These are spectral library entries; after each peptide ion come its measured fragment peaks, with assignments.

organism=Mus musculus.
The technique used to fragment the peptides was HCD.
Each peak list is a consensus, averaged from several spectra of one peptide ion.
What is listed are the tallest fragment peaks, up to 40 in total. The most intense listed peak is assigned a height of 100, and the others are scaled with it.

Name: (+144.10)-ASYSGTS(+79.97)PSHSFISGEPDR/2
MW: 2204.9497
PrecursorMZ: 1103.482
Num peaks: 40
145.106 16 tag ion
175.118 88 y1
188.149 26 a1
216.145 26 b1
303.177 37 b2
370.170 39 y3-NH3
387.198 100 y3
438.248 55 a3
448.227 16 b3-H2O
466.241 54 b3
535.262 33 b4-H2O
553.273 37 b4
573.265 21 y5
592.288 24 b5-H2O
610.299 30 b5
660.292 50 y6
693.329 19 b6-H2O
762.356 32
773.375 24 y7
780.362 36 b7-H3PO4
920.444 24 y8
1007.475 60 y9
1023.490 14
1032.483 16
1045.483 39
1054.494 32 p-H3PO4^2
1144.543 30 y10
1231.565 18 y11
1310.617 14 y12-H2O
1311.621 16 y12-H2O+i
1328.621 94 y12
1397.655 26
1480.695 20
1481.666 13
1537.701 15
1555.708 18 y15-H3PO4
1625.737 15
1874.809 15
1919.845 15
1945.844 14
Estimated probability: 95%